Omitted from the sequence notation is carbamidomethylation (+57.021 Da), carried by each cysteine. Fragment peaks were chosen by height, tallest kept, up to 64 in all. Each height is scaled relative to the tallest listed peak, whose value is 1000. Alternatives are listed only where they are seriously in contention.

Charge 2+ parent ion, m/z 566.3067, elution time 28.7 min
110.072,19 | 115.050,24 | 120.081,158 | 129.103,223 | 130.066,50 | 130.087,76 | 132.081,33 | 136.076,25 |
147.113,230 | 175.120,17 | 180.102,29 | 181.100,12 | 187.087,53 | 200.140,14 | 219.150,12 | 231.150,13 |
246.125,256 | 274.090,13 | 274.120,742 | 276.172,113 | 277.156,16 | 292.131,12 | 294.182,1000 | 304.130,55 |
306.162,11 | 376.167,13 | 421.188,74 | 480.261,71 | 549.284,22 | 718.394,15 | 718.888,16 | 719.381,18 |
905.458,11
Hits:
1. SEIHIYELK | 60%
2. none of these | 40%
Precursor neutral mass: 1130.599 Da
Matched peaks:
y1 147.113
y1-H2O 129.103
y1-NH3 130.087
immonium H 110.072
immonium Y 136.076

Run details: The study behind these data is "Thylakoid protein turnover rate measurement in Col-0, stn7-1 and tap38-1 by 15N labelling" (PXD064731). Organism(s): Arabidopsis thaliana. The sample: strain: Col-0; genotype: wild type; treatment: 15N metabolic labelling. Enzyme: trypsin. Precursors were fragmented using HCD; instrument: Orbitrap Exploris 240.